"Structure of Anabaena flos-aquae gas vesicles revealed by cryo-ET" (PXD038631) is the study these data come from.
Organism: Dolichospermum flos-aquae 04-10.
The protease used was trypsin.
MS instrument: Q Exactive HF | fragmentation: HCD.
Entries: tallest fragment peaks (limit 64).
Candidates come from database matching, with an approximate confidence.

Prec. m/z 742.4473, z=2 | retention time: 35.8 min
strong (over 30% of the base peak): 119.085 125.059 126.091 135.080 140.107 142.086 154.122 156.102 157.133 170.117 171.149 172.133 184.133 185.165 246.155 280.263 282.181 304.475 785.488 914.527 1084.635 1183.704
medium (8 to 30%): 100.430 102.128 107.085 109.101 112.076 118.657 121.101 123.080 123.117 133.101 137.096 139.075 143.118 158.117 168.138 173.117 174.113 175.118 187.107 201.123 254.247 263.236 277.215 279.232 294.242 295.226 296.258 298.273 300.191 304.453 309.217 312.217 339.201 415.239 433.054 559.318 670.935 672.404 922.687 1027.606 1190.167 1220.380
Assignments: 175.118 y1, 246.155 y2, 559.318 y5, 672.404 y6, 785.488 y7, 914.527 y8, 1027.606 y9, 1084.635 y10, 1183.704 y11, 187.107 b2, 300.191 b3, 282.181 b3-H2O
Proposed peptides:
1) VSLVGIELLAIEAR as its M+1 isotope (confidence 90%)
PTMs: none
Elemental formula: C67H119N17O20
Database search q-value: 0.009
Protein match: Gas vesicle structural protein GvpA (gvpA, A0ACC7S0I8)
Location: 32-45
Taxon: Dolichospermum flos-aquae
Stretches of unproven order: V1-S2, A10-E12